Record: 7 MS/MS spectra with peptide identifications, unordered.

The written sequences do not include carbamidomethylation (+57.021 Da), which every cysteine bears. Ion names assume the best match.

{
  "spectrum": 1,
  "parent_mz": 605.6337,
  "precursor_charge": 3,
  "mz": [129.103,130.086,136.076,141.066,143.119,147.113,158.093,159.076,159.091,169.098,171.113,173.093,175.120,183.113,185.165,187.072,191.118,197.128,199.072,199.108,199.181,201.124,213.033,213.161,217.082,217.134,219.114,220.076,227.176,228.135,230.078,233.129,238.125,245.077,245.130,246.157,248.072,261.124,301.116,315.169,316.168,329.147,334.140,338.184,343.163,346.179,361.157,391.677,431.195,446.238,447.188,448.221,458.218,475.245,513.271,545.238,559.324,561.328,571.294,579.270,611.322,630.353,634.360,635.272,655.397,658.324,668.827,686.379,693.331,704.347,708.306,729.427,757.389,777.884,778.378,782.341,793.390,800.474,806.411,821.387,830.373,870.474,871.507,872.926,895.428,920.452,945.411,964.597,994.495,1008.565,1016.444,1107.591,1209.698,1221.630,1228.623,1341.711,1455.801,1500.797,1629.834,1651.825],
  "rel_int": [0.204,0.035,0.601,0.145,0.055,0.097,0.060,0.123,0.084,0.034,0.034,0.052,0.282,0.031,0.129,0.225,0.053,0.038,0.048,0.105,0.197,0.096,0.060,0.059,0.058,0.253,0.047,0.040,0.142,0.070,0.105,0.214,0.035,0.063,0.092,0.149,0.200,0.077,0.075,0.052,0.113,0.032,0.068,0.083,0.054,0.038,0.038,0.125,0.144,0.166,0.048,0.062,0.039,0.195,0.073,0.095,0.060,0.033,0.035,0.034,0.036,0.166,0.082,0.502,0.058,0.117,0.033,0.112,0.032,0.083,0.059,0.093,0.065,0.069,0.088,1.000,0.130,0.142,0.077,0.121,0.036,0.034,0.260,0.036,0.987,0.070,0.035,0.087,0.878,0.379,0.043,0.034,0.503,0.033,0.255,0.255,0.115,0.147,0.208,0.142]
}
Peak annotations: y(1) +R 175.120, y(2) +Y 338.184, y(3) +H 475.245, y(3) 2+ 238.125, y(4) +C 635.272, y(5) +F 782.341, y(5) 2+ 391.677, y(6) +L 895.428, y(6) 2+ 448.221, y(7) +V 994.495, y(8) +I 1107.591, y(10) +GG 1221.630, y(10) 2+ 611.322, y(11) 2+ +D 668.827, y(12) 2+ +A 704.347, y(13) 2+ +F 777.884, y(14) +P 1651.825, b(2) +YP 261.124, b(7) 708.306, b(8) +I 821.387, b(9) +V 920.452, y(1)-NH3 158.093, y(3)-NH3 458.218, a(2) 233.129, a(8) 793.390, internal-GI-CO 143.119, internal-AD-CO 159.076, internal-GI 171.113, internal-IV-CO 185.165, internal-AD 187.072, internal-FA-CO 191.118, internal-IV 213.161, internal-PF-CO 217.134, internal-FA 219.114, internal-GGI 228.135, internal-DGG 230.078, internal-PF 245.130, internal-ADGG 301.116, internal-PFA 316.168, internal-FAD 334.140, internal-DGGI 343.163, internal-PFAD 431.195, internal-PFADGG 545.238, Imm-Y 136.076, y(13) 2+ isotope 778.378
Matches:
1. YPFADGGIVLFCHYR (probable)
Calculated monoisotopic mass: 1813.8610 Da; Cleavages seen: 13 of 14; Observed mass: 1813.879 Da; Residues whose order the peaks leave open: none

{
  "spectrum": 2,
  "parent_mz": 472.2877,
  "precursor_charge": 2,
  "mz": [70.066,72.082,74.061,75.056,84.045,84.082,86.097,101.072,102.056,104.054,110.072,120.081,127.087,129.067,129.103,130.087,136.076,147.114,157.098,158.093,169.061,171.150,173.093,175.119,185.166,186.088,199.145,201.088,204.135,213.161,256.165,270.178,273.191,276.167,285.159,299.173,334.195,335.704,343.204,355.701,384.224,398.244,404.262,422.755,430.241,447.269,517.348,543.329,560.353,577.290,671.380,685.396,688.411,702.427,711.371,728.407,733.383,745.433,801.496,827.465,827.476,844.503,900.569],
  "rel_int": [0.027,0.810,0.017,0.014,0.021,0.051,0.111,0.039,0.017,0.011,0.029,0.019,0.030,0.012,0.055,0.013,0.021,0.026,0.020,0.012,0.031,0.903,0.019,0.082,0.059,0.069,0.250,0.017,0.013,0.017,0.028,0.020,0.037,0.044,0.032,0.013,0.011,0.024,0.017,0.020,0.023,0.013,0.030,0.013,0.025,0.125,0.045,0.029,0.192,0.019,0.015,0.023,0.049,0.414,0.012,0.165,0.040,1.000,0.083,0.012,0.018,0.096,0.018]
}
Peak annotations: y(1) +R 175.119, y(2) +T 276.167, y(3) +K[Carbamyl] 447.269, y(4) +I 560.353, y(5) +Q 688.411, y(6) +G 745.433, y(7) +V 844.503, y(7) 2+ 422.755, b(2) +VV 199.145, b(3) +G 256.165, b(4) +Q 384.224, y(1)-NH3 158.093, y(3)-NH3 430.241, y(4)-NH3 543.329, y(5)-NH3 671.380, y(5)-H2O 2+ 335.704, y(6)-NH3 728.407, y(7)-NH3 827.476, a(2) 171.150, internal-VG-CO 129.103, internal-VG 157.098, internal-GQ 186.088, internal-VGQ 285.159, internal-GQI 299.173, internal-VGQI 398.244, Imm-V 72.082, Imm-T 74.061, Imm-Q-NH3 84.045, Imm-L/I 86.097, Imm-Q 101.072
Matches:
1. VVGQIK[Carbamyl]TR (probable)
Calculated monoisotopic mass: 942.5611 Da; Cleavages seen: 7 of 7; Observed mass: 942.561 Da; Residues whose order the peaks leave open: none

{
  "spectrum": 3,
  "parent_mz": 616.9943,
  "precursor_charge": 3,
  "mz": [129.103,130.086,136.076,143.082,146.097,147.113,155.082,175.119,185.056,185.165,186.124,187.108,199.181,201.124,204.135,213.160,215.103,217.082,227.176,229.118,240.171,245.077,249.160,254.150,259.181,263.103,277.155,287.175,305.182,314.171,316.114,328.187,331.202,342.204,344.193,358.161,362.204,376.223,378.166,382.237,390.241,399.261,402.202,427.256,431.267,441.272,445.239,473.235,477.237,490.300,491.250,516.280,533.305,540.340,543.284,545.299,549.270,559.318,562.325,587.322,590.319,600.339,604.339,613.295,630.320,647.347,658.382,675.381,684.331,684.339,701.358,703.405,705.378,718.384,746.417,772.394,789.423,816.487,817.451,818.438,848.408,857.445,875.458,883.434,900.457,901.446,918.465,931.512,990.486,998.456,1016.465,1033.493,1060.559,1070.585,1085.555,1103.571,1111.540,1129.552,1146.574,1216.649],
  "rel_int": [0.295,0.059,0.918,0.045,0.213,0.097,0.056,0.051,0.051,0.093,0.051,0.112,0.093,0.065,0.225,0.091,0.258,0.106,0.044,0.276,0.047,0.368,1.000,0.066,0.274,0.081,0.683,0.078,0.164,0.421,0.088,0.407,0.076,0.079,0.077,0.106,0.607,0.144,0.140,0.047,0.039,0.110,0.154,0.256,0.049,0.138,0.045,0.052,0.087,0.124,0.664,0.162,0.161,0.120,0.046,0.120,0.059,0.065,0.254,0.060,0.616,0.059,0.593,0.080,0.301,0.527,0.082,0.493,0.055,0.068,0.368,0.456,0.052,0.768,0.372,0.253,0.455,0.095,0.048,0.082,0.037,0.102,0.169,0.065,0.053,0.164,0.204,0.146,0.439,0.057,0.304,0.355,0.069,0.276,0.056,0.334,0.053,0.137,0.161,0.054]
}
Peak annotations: y(1) +K 147.113, y(2) +G 204.135, y(3) +T 305.182, y(4) +G 362.204, y(5) +K[Carbamyl] 533.305, y(6) +N 647.347, y(7) +A 718.384, y(8) +A 789.423, y(9) +E 918.465, y(10) +D 1033.493, y(11) +L 1146.574, b(2) +YL 277.155, b(3) +V 376.223, b(4) +D 491.250, b(5) +V 590.319, b(6) +I 703.405, b(7) +L 816.487, b(8) +D 931.512, b(9) +E 1060.559, y(1)-H2O 129.103, y(1)-NH3 130.086, y(2)-H2O 186.124, y(2)-NH3 187.108, y(3)-H2O 287.175, y(4)-H2O 344.193, y(5)-NH3 516.280, y(7)-NH3 701.358, y(8)-NH3 772.394, y(9)-H2O 900.457, y(9)-NH3 901.446, y(10)-NH3 1016.465, y(11)-NH3 1129.552, b(4)-H2O 473.235, a(2) 249.160, a(5) 562.325, internal-AA 143.082, internal-LV-CO 185.165, internal-IL-CO 199.181, internal-LD-CO 201.124, internal-LV 213.160, internal-VD 215.103, internal-DE-CO 217.082, internal-IL 227.176, internal-LD 229.118, internal-DE 245.077, internal-VDV 314.171, internal-DEA 316.114, internal-LVD 328.187, internal-ILD 342.204, internal-LDE 358.161, internal-LVDV 427.256, internal-DVIL 441.272, Imm-Y 136.076
Matches:
1. YLVDVILDEAANK[Carbamyl]GTGK (probable)
Calculated monoisotopic mass: 1847.9629 Da; Cleavages seen: 15 of 16; Observed mass: 1847.961 Da; Residues whose order the peaks leave open: Y1-L2

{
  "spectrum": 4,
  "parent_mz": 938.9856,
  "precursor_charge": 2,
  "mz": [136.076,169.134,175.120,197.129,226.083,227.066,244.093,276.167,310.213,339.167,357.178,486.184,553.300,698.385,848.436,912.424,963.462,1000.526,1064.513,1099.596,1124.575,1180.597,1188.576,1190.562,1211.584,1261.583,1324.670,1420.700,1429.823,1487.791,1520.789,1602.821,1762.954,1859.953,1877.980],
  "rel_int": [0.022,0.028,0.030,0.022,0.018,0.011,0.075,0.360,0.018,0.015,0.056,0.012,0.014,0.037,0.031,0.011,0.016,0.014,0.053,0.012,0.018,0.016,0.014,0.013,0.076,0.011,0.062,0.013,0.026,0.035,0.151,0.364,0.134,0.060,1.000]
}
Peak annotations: y(8) 848.436, y(9) +D 963.462, y(10) +T 1064.513, y(11) +F 1211.584, y(12) +L 1324.670, y(14) +PV 1520.789, b(2) +QD 244.093, b(3) +I 357.178, b(5) +PV 553.300, b(2)-H2O 226.083, b(2)-NH3 227.066, b(3)-H2O 339.167, internal-IPV 310.213
Matches:
1. QDIPVLFTDSTEAEAIK (probable)
Calculated monoisotopic mass: 1875.9466 Da; Cleavages seen: 7 of 16; Observed mass: 1875.957 Da; Residues whose order the peaks leave open: Q1-D2, P4-V5, S10-K17

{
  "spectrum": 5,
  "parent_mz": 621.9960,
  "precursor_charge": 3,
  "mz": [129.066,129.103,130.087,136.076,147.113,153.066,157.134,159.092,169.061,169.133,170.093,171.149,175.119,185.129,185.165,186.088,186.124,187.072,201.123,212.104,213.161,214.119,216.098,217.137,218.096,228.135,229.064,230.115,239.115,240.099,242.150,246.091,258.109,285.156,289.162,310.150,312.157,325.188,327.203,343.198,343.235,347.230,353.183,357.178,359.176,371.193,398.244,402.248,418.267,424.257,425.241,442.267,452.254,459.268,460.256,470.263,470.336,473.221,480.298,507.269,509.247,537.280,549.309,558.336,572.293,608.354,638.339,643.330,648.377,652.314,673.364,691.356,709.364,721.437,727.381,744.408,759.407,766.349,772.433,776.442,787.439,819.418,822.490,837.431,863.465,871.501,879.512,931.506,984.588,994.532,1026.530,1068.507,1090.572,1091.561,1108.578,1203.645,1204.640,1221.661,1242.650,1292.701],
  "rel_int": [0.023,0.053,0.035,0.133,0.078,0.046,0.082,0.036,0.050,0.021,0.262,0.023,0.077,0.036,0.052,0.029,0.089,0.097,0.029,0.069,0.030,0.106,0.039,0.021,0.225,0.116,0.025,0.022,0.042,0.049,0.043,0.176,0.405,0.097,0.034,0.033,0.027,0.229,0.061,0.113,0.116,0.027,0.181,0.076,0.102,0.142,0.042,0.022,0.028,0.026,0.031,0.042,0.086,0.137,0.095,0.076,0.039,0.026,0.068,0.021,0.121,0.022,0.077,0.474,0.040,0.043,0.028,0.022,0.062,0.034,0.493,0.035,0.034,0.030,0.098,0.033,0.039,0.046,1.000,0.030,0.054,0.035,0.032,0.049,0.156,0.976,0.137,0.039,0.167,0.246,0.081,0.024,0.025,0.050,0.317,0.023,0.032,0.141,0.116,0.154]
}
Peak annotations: y(1) +K 147.113, y(3) +PV 343.235, y(4) +H 480.298, y(5) +Q 608.354, y(6) +L 721.437, y(7) +T 822.490, y(8) +G 879.512, y(9) +N[Deamidated] 994.532, y(10) +N 1108.578, y(11) +L 1221.661, y(12) +A 1292.701, b(2) +NM 246.091, b(3) +I 359.176, b(4) +N 473.221, b(5) +V 572.293, b(6) +A 643.330, y(1)-H2O 129.103, y(1)-NH3 130.087, y(10)-H2O 1090.572, y(10)-NH3 1091.561, y(11)-H2O 1203.645, y(11)-NH3 1204.640, y(12)-NH3 2+ 638.339, y(14)-H2O 2+ 744.408, b(2)-NH3 229.064, a(2) 218.096, internal-NVA 285.156, internal-TLQ-H2O 325.188, internal-INV 327.203, internal-TLQ 343.198, internal-INVA 398.244
Matches:
1. NMINVALNN[Deamidated]GTLQHPVK (secure)
Calculated monoisotopic mass: 1862.9673 Da; Cleavages seen: 14 of 16; Observed mass: 1862.966 Da; Residues whose order the peaks leave open: N1-M2, P15-V16

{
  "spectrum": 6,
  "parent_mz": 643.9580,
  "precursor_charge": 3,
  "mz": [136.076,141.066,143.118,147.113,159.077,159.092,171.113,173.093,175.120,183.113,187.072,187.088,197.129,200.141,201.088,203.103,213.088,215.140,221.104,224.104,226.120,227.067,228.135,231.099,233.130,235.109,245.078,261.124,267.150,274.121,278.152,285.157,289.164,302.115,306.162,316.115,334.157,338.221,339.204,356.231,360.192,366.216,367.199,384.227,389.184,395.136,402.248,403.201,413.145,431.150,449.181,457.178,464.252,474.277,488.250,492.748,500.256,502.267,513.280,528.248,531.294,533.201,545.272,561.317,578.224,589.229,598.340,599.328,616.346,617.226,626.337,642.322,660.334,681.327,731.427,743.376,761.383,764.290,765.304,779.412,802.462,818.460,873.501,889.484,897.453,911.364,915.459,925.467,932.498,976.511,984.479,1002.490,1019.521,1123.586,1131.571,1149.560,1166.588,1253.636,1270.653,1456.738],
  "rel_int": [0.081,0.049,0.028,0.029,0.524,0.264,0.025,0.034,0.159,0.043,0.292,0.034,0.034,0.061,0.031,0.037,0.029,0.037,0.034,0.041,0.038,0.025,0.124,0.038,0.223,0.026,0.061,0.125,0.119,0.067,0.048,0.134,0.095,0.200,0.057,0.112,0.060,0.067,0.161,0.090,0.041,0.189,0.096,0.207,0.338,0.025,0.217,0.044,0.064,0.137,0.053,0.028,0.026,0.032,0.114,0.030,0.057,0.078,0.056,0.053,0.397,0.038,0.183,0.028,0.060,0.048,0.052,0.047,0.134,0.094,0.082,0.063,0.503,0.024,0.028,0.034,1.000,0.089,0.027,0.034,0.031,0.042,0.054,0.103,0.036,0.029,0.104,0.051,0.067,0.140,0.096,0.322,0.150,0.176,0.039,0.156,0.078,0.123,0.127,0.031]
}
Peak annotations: y(1) +R 175.120, y(2) +N 289.164, y(3) +L 402.248, y(4) +E 531.294, y(5) +E 660.334, y(6) +T 761.383, y(7) +K[Carbamyl] 932.498, y(8) +S 1019.521, y(9) +F 1166.588, b(2) +DA 187.072, b(3) +E 316.115, b(4) +D 431.150, b(5) +W 617.226, b(6) +F 764.290, b(7) +F 911.364, y(4)-H2O 513.280, y(5)-H2O 642.322, y(6)-H2O 743.376, y(7)-NH3 915.459, y(8)-NH3 1002.490, y(9)-NH3 1149.560, a(2) 159.077, a(5) 589.229, internal-AE-CO 173.093, internal-LN-CO 200.141, internal-AE 201.088, internal-TE-CO 203.103, internal-TE-H2O 213.088, internal-ED-H2O 227.067, internal-LN 228.135, internal-TE 231.099, internal-FS 235.109, internal-ED 245.078, internal-DW-CO 274.121, internal-DW 302.115, internal-WF-CO 306.162, internal-WF 334.157, internal-SK[Carbamyl]T 360.192, internal-DWF 449.181, internal-EDWF 578.224, Imm-W 159.092, b(6) isotope 765.304
Matches:
1. DAEDWFFSK[Carbamyl]TEELNR (probable)
Calculated monoisotopic mass: 1928.8541 Da; Cleavages seen: 13 of 14; Observed mass: 1928.852 Da; Residues whose order the peaks leave open: D1-A2

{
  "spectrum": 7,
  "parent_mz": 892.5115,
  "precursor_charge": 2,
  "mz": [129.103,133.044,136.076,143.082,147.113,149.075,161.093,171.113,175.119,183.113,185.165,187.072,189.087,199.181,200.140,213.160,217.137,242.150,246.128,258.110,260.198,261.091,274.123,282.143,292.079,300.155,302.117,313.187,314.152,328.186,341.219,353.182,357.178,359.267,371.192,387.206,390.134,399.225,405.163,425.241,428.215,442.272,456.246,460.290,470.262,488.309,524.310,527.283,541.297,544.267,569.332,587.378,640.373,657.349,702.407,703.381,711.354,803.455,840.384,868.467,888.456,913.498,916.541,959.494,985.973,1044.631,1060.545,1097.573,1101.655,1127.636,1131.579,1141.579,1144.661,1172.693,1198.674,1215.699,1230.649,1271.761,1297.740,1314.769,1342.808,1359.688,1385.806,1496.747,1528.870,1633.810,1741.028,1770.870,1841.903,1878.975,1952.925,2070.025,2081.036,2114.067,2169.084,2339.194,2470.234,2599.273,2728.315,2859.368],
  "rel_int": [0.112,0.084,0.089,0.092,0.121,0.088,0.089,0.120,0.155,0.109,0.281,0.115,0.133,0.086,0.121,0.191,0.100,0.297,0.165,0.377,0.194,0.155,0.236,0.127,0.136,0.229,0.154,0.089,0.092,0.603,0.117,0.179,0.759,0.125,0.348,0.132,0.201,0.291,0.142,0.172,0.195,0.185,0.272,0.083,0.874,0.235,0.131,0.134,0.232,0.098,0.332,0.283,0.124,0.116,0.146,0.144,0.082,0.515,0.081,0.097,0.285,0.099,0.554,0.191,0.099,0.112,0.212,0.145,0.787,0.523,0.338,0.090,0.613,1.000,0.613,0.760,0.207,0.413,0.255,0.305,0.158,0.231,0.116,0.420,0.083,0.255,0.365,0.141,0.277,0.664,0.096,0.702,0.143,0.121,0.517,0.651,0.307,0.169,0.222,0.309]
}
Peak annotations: y(1) +K 147.113, y(2) +L 260.198, y(3) +V 359.267, y(4) +E 488.309, y(5) +V 587.378, y(6) +D 702.407, y(7) +T 803.455, y(8) +I 916.541, y(10) +GK[Carbamyl] 1144.661, y(11) +A 1215.699, y(12) +V 1314.769, y(13) +A 1385.806, b(2) +VL 213.160, b(3) +D 328.186, b(4) +A 399.225, b(5) +A 470.262, b(6) +V 569.332, b(7) +A 640.373, y(1)-H2O 129.103, y(10)-NH3 1127.636, y(11)-NH3 1198.674, y(12)-NH3 1297.740, a(2) 185.165, a(5) 442.272, internal-AAV 242.150, internal-DAA 258.110, internal-LDA 300.155, internal-AAVA 313.187, internal-DAAV 357.178, internal-LDAA 371.192
Matches:
1. VLDAAVAGK[Carbamyl]ITDVEVLK (probable)
Calculated monoisotopic mass: 1783.0091 Da; Cleavages seen: 14 of 16; Observed mass: 1783.008 Da; Residues whose order the peaks leave open: V1-L2, G8-K9

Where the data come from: Species sampled: Enterobacter cloacae. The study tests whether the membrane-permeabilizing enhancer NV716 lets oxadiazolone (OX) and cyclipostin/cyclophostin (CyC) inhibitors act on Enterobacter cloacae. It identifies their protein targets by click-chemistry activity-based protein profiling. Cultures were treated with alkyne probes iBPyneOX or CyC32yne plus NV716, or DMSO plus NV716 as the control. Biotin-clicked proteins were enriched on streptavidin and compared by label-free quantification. The protein sample was treated with trypsin for digestion. Source instrument: Q Exactive Plus. The software merged each recognised isotope cluster into one peak at charge 1.